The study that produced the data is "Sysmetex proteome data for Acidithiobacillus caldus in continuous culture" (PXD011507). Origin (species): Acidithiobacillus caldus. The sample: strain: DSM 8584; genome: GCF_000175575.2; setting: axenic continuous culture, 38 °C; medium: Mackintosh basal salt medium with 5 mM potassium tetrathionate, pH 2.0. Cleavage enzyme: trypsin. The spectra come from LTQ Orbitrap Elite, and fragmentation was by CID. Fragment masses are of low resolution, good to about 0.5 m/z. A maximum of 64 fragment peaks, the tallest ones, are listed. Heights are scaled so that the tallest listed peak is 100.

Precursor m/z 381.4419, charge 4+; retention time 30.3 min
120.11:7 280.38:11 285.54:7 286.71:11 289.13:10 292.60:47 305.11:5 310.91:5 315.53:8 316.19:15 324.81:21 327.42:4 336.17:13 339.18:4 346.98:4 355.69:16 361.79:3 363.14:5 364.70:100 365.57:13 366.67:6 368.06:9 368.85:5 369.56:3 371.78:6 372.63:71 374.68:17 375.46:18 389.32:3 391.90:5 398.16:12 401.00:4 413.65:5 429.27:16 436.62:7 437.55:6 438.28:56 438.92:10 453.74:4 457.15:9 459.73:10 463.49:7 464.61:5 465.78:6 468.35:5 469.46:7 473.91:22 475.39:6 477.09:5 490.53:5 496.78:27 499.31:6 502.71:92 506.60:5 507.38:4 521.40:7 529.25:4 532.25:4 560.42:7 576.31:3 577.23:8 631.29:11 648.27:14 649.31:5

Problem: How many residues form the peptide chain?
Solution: A total of 14 residues.

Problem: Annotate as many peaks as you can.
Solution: {"120.11": "F immonium", "289.13": "b4++", "292.60": "y9+++", "305.11": "y3+", "324.81": "b5++", "336.17": "y7++", "364.70": "y8++", "398.16": "b6++", "429.27": "y9-H2O++", "438.28": "y9++", "459.73": "b13+++ or y13-H2O+++", "473.91": "y10++", "499.31": "y5+", "577.23": "b4+", "631.29": "b5-NH3+", "648.27": "b5+", "649.31": "b5+ iso1"}

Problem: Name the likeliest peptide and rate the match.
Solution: {"QRYEAFGTAGHASK": "99%"}